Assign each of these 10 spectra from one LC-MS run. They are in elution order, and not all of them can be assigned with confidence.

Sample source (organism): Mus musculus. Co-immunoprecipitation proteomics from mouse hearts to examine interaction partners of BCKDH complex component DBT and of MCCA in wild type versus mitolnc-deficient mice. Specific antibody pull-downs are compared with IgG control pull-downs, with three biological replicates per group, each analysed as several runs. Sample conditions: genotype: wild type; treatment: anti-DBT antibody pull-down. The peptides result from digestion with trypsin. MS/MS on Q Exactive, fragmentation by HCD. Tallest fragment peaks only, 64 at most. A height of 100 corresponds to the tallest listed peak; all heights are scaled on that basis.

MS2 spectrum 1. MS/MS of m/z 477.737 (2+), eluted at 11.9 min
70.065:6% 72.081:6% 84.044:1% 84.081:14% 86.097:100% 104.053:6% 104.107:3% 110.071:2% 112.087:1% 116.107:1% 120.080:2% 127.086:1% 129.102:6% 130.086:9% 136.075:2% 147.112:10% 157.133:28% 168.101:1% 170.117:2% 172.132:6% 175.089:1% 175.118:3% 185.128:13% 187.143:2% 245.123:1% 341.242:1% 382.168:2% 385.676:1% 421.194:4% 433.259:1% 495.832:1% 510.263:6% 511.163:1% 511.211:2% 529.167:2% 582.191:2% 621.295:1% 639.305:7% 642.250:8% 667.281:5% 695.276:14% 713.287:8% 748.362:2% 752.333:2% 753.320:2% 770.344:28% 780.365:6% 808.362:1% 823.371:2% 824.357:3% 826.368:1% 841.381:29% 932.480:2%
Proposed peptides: {"LAMENNIK with a sodium ion in place of a proton (+21.982 Da) (unlocalised)": "90%"}
Protein match: Lipoamide acyltransferase component of branched-chain alpha-keto acid dehydrogenase complex, mitochondrial (Dbt, P53395); Location: 180-187
Fragment annotation:
70.065:6%[?] 72.081:6%[?] 84.044:1%[?] 84.081:14%[imm. K-NH3] 86.097:100%[imm. L/I] 104.053:6%[imm. M] 104.107:3%[?] 110.071:2%[?] 112.087:1%[?] 116.107:1%[?] 120.080:2%[?] 127.086:1%[?] 129.102:6%[y1-H2O] 130.086:9%[y1-NH3] 136.075:2%[?] 147.112:10%[y1] 157.133:28%[a2] 168.101:1%[?] 170.117:2%[?] 172.132:6%[?] 175.089:1%[?] 175.118:3%[?] 185.128:13%[b2] 187.143:2%[?] 245.123:1%[?] 341.242:1%[?] 382.168:2%[?] 385.676:1%[y6²⁺] 421.194:4%[y7²⁺] 433.259:1%[?] 495.832:1%[?] 510.263:6%[?] 511.163:1%[?] 511.211:2%[?] 529.167:2%[?] 582.191:2%[?] 621.295:1%[y5-H2O] 639.305:7%[y5] 642.250:8%[?] 667.281:5%[a6] 695.276:14%[b6] 713.287:8%[?] 748.362:2%[?] 752.333:2%[y6-H2O] 753.320:2%[y6-NH3] 770.344:28%[y6] 780.365:6%[a7] 808.362:1%[b7] 823.371:2%[y7-H2O] 824.357:3%[y7-NH3] 826.368:1%[?] 841.381:29%[y7] 932.480:2%[?]

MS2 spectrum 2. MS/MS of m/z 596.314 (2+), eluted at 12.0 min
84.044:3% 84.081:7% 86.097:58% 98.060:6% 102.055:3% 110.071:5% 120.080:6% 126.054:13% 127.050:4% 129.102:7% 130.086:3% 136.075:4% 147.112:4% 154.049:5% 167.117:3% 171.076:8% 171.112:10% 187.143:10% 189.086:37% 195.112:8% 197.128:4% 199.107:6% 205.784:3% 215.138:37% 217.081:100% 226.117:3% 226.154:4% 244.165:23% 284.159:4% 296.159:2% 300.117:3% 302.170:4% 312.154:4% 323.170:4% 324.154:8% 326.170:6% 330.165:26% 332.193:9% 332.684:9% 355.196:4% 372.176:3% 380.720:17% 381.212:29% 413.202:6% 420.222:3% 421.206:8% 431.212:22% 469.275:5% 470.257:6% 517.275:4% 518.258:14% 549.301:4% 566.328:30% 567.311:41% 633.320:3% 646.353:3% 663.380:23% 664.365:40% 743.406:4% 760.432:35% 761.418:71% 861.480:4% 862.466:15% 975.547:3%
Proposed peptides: {"SEITPPPPQ(+0.98)PK": "90%"}
Modifications: deamidation on Q9; Bond coverage: 8 of 10; Protein match: Lipoamide acyltransferase component of branched-chain alpha-keto acid dehydrogenase complex, mitochondrial (Dbt, P53395); Location: 223-233
Fragment annotation:
84.044:3%[imm. E-H2O] 84.081:7%[imm. K-NH3] 86.097:58%[imm. L/I] 98.060:6%[?] 102.055:3%[imm. E] 110.071:5%[?] 120.080:6%[?] 126.054:13%[?] 127.050:4%[?] 129.102:7%[y1-H2O] 130.086:3%[y1-NH3] 136.075:4%[?] 147.112:4%[y1] 154.049:5%[?] 167.117:3%[int PP-CO] 171.076:8%[?] 171.112:10%[int TP-CO] 187.143:10%[int IT-CO] 189.086:37%[a2] 195.112:8%[int PP] 197.128:4%[int IT-H2O] 199.107:6%[int TP] 205.784:3%[?] 215.138:37%[int IT] 217.081:100%[b2] 226.117:3%[?] 226.154:4%[y2-H2O] 244.165:23%[y2] 284.159:4%[y5²⁺] 296.159:2%[int TPP] 300.117:3%[?] 302.170:4%[a3] 312.154:4%[b3-H2O] 323.170:4%[?] 324.154:8%[int PPQ(+0.98)] 326.170:6%[?] 330.165:26%[b3] 332.193:9%[?] 332.684:9%[y6²⁺] 355.196:4%[y3-H2O] 372.176:3%[?] 380.720:17%[?] 381.212:29%[y7²⁺] 413.202:6%[b4-H2O] 420.222:3%[?] 421.206:8%[int PPPQ(+0.98)] 431.212:22%[b4] 469.275:5%[?] 470.257:6%[y4] 517.275:4%[?] 518.258:14%[int PPPPQ(+0.98)] 549.301:4%[?] 566.328:30%[?] 567.311:41%[y5] 633.320:3%[?] 646.353:3%[?] 663.380:23%[?] 664.365:40%[y6] 743.406:4%[?] 760.432:35%[?] 761.418:71%[y7] 861.480:4%[?] 862.466:15%[y8] 975.547:3%[y9]

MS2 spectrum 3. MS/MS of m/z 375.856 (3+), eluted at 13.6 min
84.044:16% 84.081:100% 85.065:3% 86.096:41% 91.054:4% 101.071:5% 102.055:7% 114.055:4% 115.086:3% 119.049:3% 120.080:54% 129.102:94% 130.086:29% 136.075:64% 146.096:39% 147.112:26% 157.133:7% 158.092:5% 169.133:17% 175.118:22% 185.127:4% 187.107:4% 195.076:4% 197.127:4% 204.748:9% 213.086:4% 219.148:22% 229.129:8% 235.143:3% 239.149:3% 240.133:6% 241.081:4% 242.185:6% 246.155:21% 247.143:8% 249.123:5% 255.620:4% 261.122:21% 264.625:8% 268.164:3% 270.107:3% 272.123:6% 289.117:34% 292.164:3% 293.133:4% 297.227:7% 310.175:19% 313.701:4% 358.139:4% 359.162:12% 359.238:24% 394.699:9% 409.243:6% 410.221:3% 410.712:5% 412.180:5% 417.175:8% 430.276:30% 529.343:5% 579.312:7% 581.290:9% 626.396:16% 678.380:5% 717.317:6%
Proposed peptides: {"(+26.02)-FDQKGDVYK": "85%"}
Modifications: an acetaldehyde adduct on the N-terminus; Bond coverage: 6 of 8; Protein match: Lipoamide acyltransferase component of branched-chain alpha-keto acid dehydrogenase complex, mitochondrial (Dbt, P53395); Location: 432-440
Fragment annotation:
84.044:16%[imm. Q-NH3] 84.081:100%[imm. K-NH3] 85.065:3%[?] 86.096:41%[?] 91.054:4%[?] 101.071:5%[imm. Q] 102.055:7%[?] 114.055:4%[?] 115.086:3%[?] 119.049:3%[?] 120.080:54%[imm. F] 129.102:94%[y1-H2O] 130.086:29%[y1-NH3] 136.075:64%[imm. Y] 146.096:39%[a1] 147.112:26%[y1] 157.133:7%[?] 158.092:5%[?] 169.133:17%[?] 175.118:22%[?] 185.127:4%[?] 187.107:4%[?] 195.076:4%[?] 197.127:4%[?] 204.748:9%[?] 213.086:4%[?] 219.148:22%[?] 229.129:8%[?] 235.143:3%[?] 239.149:3%[?] 240.133:6%[?] 241.081:4%[?] 242.185:6%[?] 246.155:21%[?] 247.143:8%[?] 249.123:5%[?] 255.620:4%[?] 261.122:21%[a2] 264.625:8%[b4-NH3²⁺] 268.164:3%[?] 270.107:3%[?] 272.123:6%[int GDV] 289.117:34%[b2] 292.164:3%[y2-H2O] 293.133:4%[b5-NH3²⁺] 297.227:7%[?] 310.175:19%[y2] 313.701:4%[?] 358.139:4%[?] 359.162:12%[b6²⁺] 359.238:24%[?] 394.699:9%[?] 409.243:6%[y3] 410.221:3%[y7-H2O²⁺] 410.712:5%[y7-NH3²⁺] 412.180:5%[?] 417.175:8%[b3] 430.276:30%[?] 529.343:5%[?] 579.312:7%[?] 581.290:9%[y5] 626.396:16%[?] 678.380:5%[?] 717.317:6%[b6]

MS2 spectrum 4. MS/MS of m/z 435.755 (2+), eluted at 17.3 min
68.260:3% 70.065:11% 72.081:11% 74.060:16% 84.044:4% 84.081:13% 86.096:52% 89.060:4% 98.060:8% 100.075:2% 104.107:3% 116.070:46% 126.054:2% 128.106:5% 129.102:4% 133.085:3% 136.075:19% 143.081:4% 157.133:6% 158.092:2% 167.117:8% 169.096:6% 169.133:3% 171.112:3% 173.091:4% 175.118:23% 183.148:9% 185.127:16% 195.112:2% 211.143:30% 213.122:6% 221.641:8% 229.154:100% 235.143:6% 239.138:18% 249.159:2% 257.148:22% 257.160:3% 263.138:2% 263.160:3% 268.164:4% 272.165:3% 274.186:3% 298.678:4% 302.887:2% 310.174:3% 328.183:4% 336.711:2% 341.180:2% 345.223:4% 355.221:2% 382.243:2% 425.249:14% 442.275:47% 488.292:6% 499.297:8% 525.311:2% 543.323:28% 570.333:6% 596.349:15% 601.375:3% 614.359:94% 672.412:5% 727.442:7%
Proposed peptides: {"PTAAELLR": "35%"}
Fragment annotation:
68.260:3%[?] 70.065:11%[imm. P] 72.081:11%[?] 74.060:16%[imm. T] 84.044:4%[imm. E-H2O] 84.081:13%[?] 86.096:52%[imm. L/I] 89.060:4%[?] 98.060:8%[?] 100.075:2%[?] 104.107:3%[?] 116.070:46%[?] 126.054:2%[?] 128.106:5%[?] 129.102:4%[?] 133.085:3%[?] 136.075:19%[?] 143.081:4%[?] 157.133:6%[?] 158.092:2%[y1-NH3] 167.117:8%[?] 169.096:6%[?] 169.133:3%[?] 171.112:3%[a2] 173.091:4%[?] 175.118:23%[y1] 183.148:9%[?] 185.127:16%[?] 195.112:2%[?] 211.143:30%[?] 213.122:6%[?] 221.641:8%[?] 229.154:100%[?] 235.143:6%[?] 239.138:18%[?] 249.159:2%[?] 257.148:22%[?] 257.160:3%[y4-NH3²⁺] 263.138:2%[?] 263.160:3%[?] 268.164:4%[?] 272.165:3%[?] 274.186:3%[?] 298.678:4%[?] 302.887:2%[?] 310.174:3%[?] 328.183:4%[?] 336.711:2%[y6²⁺] 341.180:2%[b4] 345.223:4%[?] 355.221:2%[?] 382.243:2%[?] 425.249:14%[?] 442.275:47%[?] 488.292:6%[?] 499.297:8%[?] 525.311:2%[?] 543.323:28%[?] 570.333:6%[?] 596.349:15%[?] 601.375:3%[y5] 614.359:94%[?] 672.412:5%[y6] 727.442:7%[?]

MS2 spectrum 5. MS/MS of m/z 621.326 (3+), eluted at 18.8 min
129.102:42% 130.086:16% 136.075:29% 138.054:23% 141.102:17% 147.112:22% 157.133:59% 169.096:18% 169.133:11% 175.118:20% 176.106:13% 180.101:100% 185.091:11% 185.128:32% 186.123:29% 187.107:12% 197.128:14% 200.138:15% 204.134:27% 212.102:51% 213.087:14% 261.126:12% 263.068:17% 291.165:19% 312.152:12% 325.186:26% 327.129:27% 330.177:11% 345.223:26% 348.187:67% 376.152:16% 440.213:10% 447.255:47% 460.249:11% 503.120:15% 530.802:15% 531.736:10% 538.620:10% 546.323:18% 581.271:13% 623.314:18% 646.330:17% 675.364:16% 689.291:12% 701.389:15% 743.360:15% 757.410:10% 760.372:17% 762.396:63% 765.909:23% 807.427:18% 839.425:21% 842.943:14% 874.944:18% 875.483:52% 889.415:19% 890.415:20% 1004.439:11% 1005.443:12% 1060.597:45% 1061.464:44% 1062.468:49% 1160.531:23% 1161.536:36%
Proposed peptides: {"LAM(+15.99)ENNIK(+57.02)LSEVVGSGK": "90%"}
Modifications: oxidation on M3 and carbamidomethylation on K8; Bond coverage: 15 of 16; Protein match: Lipoamide acyltransferase component of branched-chain alpha-keto acid dehydrogenase complex, mitochondrial (Dbt, P53395); Location: 180-196
Fragment annotation:
129.102:42%[y1-H2O] 130.086:16%[y1-NH3] 136.075:29%[?] 138.054:23%[?] 141.102:17%[?] 147.112:22%[y1] 157.133:59%[a2] 169.096:18%[?] 169.133:11%[?] 175.118:20%[?] 176.106:13%[?] 180.101:100%[?] 185.091:11%[?] 185.128:32%[b2] 186.123:29%[y2-H2O] 187.107:12%[y2-NH3] 197.128:14%[?] 200.138:15%[?] 204.134:27%[y2] 212.102:51%[?] 213.087:14%[?] 261.126:12%[?] 263.068:17%[?] 291.165:19%[y3] 312.152:12%[?] 325.186:26%[?] 327.129:27%[?] 330.177:11%[y4-H2O] 345.223:26%[?] 348.187:67%[y4] 376.152:16%[?] 440.213:10%[?] 447.255:47%[y5] 460.249:11%[?] 503.120:15%[?] 530.802:15%[y10²⁺] 531.736:10%[?] 538.620:10%[?] 546.323:18%[y6] 581.271:13%[?] 623.314:18%[?] 646.330:17%[?] 675.364:16%[y7] 689.291:12%[b6] 701.389:15%[y13²⁺] 743.360:15%[?] 757.410:10%[?] 760.372:17%[?] 762.396:63%[y8] 765.909:23%[y14²⁺] 807.427:18%[y15-CH4SO²⁺] 839.425:21%[y15²⁺] 842.943:14%[y16-CH4SO²⁺] 874.944:18%[y16²⁺] 875.483:52%[y9] 889.415:19%[?] 890.415:20%[?] 1004.439:11%[?] 1005.443:12%[?] 1060.597:45%[y10] 1061.464:44%[?] 1062.468:49%[?] 1160.531:23%[?] 1161.536:36%[?]

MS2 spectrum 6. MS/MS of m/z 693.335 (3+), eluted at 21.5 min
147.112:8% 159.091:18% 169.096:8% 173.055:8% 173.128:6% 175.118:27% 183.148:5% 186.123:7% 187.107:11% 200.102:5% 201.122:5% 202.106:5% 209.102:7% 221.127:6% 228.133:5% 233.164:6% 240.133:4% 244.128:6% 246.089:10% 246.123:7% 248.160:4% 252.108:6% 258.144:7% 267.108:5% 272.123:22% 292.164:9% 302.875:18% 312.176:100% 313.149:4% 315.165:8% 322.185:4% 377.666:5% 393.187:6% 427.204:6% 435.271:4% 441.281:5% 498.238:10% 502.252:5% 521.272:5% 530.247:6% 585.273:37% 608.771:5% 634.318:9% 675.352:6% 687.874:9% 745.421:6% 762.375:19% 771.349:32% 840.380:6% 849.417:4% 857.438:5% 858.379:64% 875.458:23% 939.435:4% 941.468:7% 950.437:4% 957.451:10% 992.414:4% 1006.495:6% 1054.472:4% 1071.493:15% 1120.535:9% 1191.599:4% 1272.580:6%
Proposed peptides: {"GDVYKAQIMNVSWSADHR via the M+1 peak": "99%"}
Modifications: none; Bond coverage: 14 of 17; Protein match: Lipoamide acyltransferase component of branched-chain alpha-keto acid dehydrogenase complex, mitochondrial (Dbt, P53395); Location: 436-453
Fragment annotation:
147.112:8%[?] 159.091:18%[imm. W] 169.096:8%[int VS-H2O] 173.055:8%[b2] 173.128:6%[?] 175.118:27%[y1] 183.148:5%[?] 186.123:7%[?] 187.107:11%[int VS] 200.102:5%[int AQ] 201.122:5%[?] 202.106:5%[?] 209.102:7%[?] 221.127:6%[?] 228.133:5%[?] 233.164:6%[?] 240.133:4%[?] 244.128:6%[a3] 246.089:10%[int MN] 246.123:7%[?] 248.160:4%[?] 252.108:6%[?] 258.144:7%[?] 267.108:5%[?] 272.123:22%[b3] 292.164:9%[int YK] 302.875:18%[?] 312.176:100%[y2] 313.149:4%[?] 315.165:8%[?] 322.185:4%[?] 377.666:5%[y6-NH3²⁺] 393.187:6%[?] 427.204:6%[y3] 435.271:4%[?] 441.281:5%[int KAQI] 498.238:10%[y4] 502.252:5%[?] 521.272:5%[?] 530.247:6%[?] 585.273:37%[y5] 608.771:5%[?] 634.318:9%[b6] 675.352:6%[?] 687.874:9%[?] 745.421:6%[?] 762.375:19%[b7] 771.349:32%[y6] 840.380:6%[y7-H2O] 849.417:4%[?] 857.438:5%[b8-H2O] 858.379:64%[y7] 875.458:23%[b8] 939.435:4%[y8-H2O] 941.468:7%[?] 950.437:4%[?] 957.451:10%[y8] 992.414:4%[?] 1006.495:6%[b9] 1054.472:4%[y9-NH3] 1071.493:15%[y9] 1120.535:9%[b10] 1191.599:4%[?] 1272.580:6%[?]

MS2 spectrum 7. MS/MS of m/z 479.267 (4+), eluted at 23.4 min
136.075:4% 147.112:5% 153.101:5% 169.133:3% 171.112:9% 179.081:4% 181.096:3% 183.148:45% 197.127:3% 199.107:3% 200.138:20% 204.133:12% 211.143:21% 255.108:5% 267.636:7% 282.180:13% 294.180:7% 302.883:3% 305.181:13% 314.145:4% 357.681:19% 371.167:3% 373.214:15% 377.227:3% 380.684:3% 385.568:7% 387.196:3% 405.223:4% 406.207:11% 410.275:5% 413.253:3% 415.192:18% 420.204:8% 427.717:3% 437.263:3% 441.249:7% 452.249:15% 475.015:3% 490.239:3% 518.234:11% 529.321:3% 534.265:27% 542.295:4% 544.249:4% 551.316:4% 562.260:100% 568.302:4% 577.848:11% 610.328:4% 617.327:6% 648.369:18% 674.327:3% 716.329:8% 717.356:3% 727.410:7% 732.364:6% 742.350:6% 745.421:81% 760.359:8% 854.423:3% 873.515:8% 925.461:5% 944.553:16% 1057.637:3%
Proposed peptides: {"(+42.01)-DRTFPTPIAKPPVFTGK": "85%"}
Modifications: acetylation on the N-terminus; Bond coverage: 14 of 16; Protein match: Lipoamide acyltransferase component of branched-chain alpha-keto acid dehydrogenase complex, mitochondrial (Dbt, P53395); Location: 234-250
Fragment annotation:
136.075:4%[?] 147.112:5%[y1] 153.101:5%[?] 169.133:3%[int PV-CO] 171.112:9%[int PT-CO] 179.081:4%[?] 181.096:3%[int PT-H2O] 183.148:45%[int PI-CO] 197.127:3%[int PV] 199.107:3%[int PT] 200.138:20%[int AK] 204.133:12%[y2] 211.143:21%[int PI] 255.108:5%[?] 267.636:7%[?] 282.180:13%[int PIA] 294.180:7%[int PPV] 302.883:3%[?] 305.181:13%[y3] 314.145:4%[b2] 357.681:19%[?] 371.167:3%[?] 373.214:15%[y7²⁺] 377.227:3%[?] 380.684:3%[b6²⁺] 385.568:7%[y11³⁺] 387.196:3%[a3] 405.223:4%[int RTF] 406.207:11%[?] 410.275:5%[int PIAK] 413.253:3%[?] 415.192:18%[b3] 420.204:8%[b7-H2O²⁺] 427.717:3%[?] 437.263:3%[y8²⁺] 441.249:7%[int PPVF] 452.249:15%[y4] 475.015:3%[?] 490.239:3%[?] 518.234:11%[?] 529.321:3%[y10²⁺] 534.265:27%[a4] 542.295:4%[int PPVFT] 544.249:4%[b4-H2O] 551.316:4%[y5] 562.260:100%[b4] 568.302:4%[?] 577.848:11%[y11²⁺] 610.328:4%[?] 617.327:6%[?] 648.369:18%[y6] 674.327:3%[?] 716.329:8%[?] 717.356:3%[?] 727.410:7%[y7-H2O] 732.364:6%[a6] 742.350:6%[b6-H2O] 745.421:81%[y7] 760.359:8%[b6] 854.423:3%[?] 873.515:8%[y8] 925.461:5%[?] 944.553:16%[y9] 1057.637:3%[y10]

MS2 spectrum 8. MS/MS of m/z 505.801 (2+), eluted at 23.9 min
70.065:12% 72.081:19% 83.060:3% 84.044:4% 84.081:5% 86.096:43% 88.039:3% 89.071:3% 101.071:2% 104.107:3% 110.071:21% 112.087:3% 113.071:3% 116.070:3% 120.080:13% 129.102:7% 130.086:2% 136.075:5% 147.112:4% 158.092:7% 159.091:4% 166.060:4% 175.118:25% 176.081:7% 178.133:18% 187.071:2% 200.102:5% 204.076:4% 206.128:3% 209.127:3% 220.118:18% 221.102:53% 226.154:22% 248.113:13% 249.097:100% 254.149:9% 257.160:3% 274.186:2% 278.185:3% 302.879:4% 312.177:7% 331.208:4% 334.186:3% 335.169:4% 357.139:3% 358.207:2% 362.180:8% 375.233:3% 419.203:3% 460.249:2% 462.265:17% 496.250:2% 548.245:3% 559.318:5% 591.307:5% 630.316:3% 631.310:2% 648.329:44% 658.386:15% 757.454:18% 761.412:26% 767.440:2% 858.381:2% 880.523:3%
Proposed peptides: {"(+26.02)-NIVVVEGVR": "90%"}
Modifications: an acetaldehyde adduct on the N-terminus; Bond coverage: 7 of 8; Protein match: Trifunctional enzyme subunit beta, mitochondrial (Hadhb, Q99JY0); Location: 54-62
Fragment annotation:
70.065:12%[?] 72.081:19%[imm. V] 83.060:3%[?] 84.044:4%[imm. E-H2O] 84.081:5%[?] 86.096:43%[imm. L/I] 88.039:3%[?] 89.071:3%[?] 101.071:2%[?] 104.107:3%[?] 110.071:21%[?] 112.087:3%[imm. R-NH3] 113.071:3%[a1] 116.070:3%[?] 120.080:13%[?] 129.102:7%[?] 130.086:2%[?] 136.075:5%[?] 147.112:4%[?] 158.092:7%[y1-NH3] 159.091:4%[?] 166.060:4%[?] 175.118:25%[y1] 176.081:7%[?] 178.133:18%[?] 187.071:2%[?] 200.102:5%[?] 204.076:4%[?] 206.128:3%[?] 209.127:3%[?] 220.118:18%[?] 221.102:53%[?] 226.154:22%[a2] 248.113:13%[?] 249.097:100%[?] 254.149:9%[b2] 257.160:3%[y2-NH3] 274.186:2%[y2] 278.185:3%[?] 302.879:4%[?] 312.177:7%[?] 331.208:4%[y3] 334.186:3%[?] 335.169:4%[?] 357.139:3%[?] 358.207:2%[?] 362.180:8%[?] 375.233:3%[?] 419.203:3%[?] 460.249:2%[y4] 462.265:17%[?] 496.250:2%[?] 548.245:3%[?] 559.318:5%[y5] 591.307:5%[?] 630.316:3%[?] 631.310:2%[?] 648.329:44%[?] 658.386:15%[y6] 757.454:18%[y7] 761.412:26%[?] 767.440:2%[?] 858.381:2%[?] 880.523:3%[?]

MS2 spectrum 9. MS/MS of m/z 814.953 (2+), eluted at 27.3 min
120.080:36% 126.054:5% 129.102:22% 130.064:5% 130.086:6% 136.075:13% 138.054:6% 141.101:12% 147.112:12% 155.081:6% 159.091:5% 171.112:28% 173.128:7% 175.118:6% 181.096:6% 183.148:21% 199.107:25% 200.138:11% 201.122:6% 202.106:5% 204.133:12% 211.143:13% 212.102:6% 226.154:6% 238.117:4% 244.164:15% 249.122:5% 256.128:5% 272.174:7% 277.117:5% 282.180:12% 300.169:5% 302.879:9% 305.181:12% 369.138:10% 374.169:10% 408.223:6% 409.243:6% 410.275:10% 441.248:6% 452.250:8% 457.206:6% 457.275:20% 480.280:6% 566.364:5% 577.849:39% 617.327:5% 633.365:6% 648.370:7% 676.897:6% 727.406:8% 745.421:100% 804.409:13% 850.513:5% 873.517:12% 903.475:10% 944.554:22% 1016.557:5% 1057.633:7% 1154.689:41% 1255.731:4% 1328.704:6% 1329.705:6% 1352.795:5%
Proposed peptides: {"(+27.99)-TFPTPIAKPPVFTGK": "85%"}
Modifications: formylation on the N-terminus; Bond coverage: 12 of 14; Protein match: Lipoamide acyltransferase component of branched-chain alpha-keto acid dehydrogenase complex, mitochondrial (Dbt, P53395); Location: 236-250
Fragment annotation:
120.080:36%[imm. F] 126.054:5%[?] 129.102:22%[y1-H2O] 130.064:5%[?] 130.086:6%[y1-NH3] 136.075:13%[?] 138.054:6%[?] 141.101:12%[?] 147.112:12%[y1] 155.081:6%[?] 159.091:5%[?] 171.112:28%[int PT-CO] 173.128:7%[?] 175.118:6%[?] 181.096:6%[int PT-H2O] 183.148:21%[int PI-CO] 199.107:25%[int PT] 200.138:11%[int AK] 201.122:6%[?] 202.106:5%[?] 204.133:12%[y2] 211.143:13%[int PI] 212.102:6%[?] 226.154:6%[int KP] 238.117:4%[?] 244.164:15%[?] 249.122:5%[a2] 256.128:5%[?] 272.174:7%[?] 277.117:5%[b2] 282.180:12%[int PIA] 300.169:5%[?] 302.879:9%[?] 305.181:12%[y3] 369.138:10%[?] 374.169:10%[b3] 408.223:6%[?] 409.243:6%[int PTPI] 410.275:10%[int PIAK] 441.248:6%[int PPVF] 452.250:8%[y4] 457.206:6%[b4-H2O] 457.275:20%[?] 480.280:6%[int PTPIA] 566.364:5%[?] 577.849:39%[y11²⁺] 617.327:5%[?] 633.365:6%[?] 648.370:7%[y6] 676.897:6%[y13²⁺] 727.406:8%[y7-H2O] 745.421:100%[y7] 804.409:13%[?] 850.513:5%[?] 873.517:12%[y8] 903.475:10%[?] 944.554:22%[y9] 1016.557:5%[?] 1057.633:7%[y10] 1154.689:41%[y11] 1255.731:4%[y12] 1328.704:6%[?] 1329.705:6%[?] 1352.795:5%[y13]

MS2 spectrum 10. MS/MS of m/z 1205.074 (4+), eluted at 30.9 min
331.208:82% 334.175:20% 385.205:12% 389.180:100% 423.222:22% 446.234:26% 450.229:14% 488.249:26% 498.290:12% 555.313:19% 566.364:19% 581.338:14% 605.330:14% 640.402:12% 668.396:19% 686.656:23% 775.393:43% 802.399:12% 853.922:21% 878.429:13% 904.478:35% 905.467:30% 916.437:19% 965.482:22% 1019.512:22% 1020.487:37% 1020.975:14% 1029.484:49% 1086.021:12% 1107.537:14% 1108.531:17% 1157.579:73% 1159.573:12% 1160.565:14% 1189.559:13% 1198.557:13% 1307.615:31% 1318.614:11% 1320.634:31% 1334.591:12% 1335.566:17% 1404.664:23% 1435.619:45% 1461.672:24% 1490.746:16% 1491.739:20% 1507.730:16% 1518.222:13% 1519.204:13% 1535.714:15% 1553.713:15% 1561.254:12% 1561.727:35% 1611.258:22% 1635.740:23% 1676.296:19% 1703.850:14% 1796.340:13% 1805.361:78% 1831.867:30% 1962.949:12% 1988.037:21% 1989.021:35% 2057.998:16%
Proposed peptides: none found